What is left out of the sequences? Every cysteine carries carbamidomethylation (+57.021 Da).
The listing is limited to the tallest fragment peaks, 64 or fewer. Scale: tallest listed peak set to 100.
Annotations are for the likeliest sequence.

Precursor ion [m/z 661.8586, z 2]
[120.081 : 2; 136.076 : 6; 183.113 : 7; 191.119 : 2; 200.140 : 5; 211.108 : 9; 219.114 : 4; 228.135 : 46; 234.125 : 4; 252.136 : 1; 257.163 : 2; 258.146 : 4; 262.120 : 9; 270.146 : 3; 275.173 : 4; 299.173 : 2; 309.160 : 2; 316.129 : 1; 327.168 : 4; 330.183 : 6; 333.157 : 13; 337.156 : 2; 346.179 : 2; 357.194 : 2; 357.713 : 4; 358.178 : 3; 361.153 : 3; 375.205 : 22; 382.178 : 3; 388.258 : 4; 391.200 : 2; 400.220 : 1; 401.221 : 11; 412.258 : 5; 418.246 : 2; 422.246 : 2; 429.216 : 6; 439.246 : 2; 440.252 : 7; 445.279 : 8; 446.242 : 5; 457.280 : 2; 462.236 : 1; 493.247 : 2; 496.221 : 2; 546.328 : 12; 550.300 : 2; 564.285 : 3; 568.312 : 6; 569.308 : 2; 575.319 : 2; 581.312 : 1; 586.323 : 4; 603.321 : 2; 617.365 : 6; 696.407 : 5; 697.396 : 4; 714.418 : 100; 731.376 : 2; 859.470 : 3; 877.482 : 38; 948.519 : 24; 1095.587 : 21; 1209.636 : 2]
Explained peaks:
275.17: y2
388.26: y3
445.28: y4
546.33: y5
617.37: y6
714.42: y7
357.71: y7++
877.48: y8
439.25: y8++
948.52: y9
1095.59: y10
1209.64: y11
228.14: b2
375.21: b3
446.24: b4
257.16: y2-H2O
258.15: y2-NH3
696.41: y7-H2O
697.40: y7-NH3
859.47: y8-H2O
211.11: b2-NH3
357.19: b3-H2O
358.18: b3-NH3
429.22: b4-NH3
200.14: a2
418.25: a4
191.12: internal FA-CO
219.11: internal FA
234.13: internal NF-CO
252.14: internal PAT-H2O
262.12: internal NF
270.15: internal PAT
299.17: internal GLQ
327.17: internal PATG
333.16: internal NFA
382.18: internal FAY
400.22: internal TGLQ
440.25: internal PATGL
496.22: internal NFAY
568.31: internal PATGLQ
120.08: imm. F
136.08: imm. Y
Top hit: LNFAYPATGLQK (99%)
Modifications: none | Elemental formula: C62H95N15O17 | Calculated mass: 1321.7030 Da | Error: -0.3 ppm | Share of listed intensity explained: 86% | Bond coverage: 10 of 11 | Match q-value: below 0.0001 | Protein's organism: Caenorhabditis elegans | Precursor neutral mass: 1321.703 Da | Order not shown by the fragments: Q11-K12

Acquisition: organism=Caenorhabditis elegans. The sample: material: whole body; genotype: wild type; treatment: Pseudomonas lurida MYb11; time: 12 h post L4 (young adult); medium: peptone-free medium plates. Proteins were proteolysed with trypsin. Instrument = Orbitrap Fusion Lumos; fragmentation = HCD.